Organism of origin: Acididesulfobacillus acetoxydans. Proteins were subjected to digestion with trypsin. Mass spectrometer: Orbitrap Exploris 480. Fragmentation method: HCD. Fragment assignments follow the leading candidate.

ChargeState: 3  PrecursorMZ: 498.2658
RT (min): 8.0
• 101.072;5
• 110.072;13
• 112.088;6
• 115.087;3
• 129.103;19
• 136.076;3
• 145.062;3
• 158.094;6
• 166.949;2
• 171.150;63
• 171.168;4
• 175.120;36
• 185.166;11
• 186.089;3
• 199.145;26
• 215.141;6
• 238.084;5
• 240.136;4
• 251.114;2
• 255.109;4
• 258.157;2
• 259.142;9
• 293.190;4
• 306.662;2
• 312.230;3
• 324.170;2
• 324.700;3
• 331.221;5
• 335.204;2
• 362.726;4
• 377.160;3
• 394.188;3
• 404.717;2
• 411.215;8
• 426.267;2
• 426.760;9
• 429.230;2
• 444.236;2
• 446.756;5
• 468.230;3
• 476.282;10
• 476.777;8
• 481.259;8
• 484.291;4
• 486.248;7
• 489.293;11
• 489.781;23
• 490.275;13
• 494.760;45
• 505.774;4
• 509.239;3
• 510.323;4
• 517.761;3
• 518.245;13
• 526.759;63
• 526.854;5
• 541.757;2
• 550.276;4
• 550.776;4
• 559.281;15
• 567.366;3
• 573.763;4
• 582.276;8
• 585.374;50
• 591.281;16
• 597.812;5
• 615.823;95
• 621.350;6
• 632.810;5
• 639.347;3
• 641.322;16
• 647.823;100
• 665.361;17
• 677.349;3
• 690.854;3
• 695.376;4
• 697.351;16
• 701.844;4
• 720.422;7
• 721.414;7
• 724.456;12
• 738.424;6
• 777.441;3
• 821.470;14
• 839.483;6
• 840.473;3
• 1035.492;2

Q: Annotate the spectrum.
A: 175.120 = y1, 331.221 = y2, 404.717 = y6²⁺, 526.759 = y8²⁺, 591.281 = y9²⁺, 647.823 = y10²⁺, 697.351 = y11²⁺, 199.145 = b2, 312.230 = b3, 158.094 = y1-NH3, 677.349 = y5-NH3, 1035.492 = y8-NH3, 494.760 = y8-CH4SO²⁺, 518.245 = y8-NH3²⁺, 559.281 = y9-CH4SO²⁺, 582.276 = y9-H2O²⁺, 615.823 = y10-CH4SO²⁺, 665.361 = y11-CH4SO²⁺, 171.150 = a2, 110.072 = immonium H, 112.088 = immonium R-NH3

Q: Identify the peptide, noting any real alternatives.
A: VVLEPM(+15.99)NPHERR
Reliability: confident
Other contenders: none found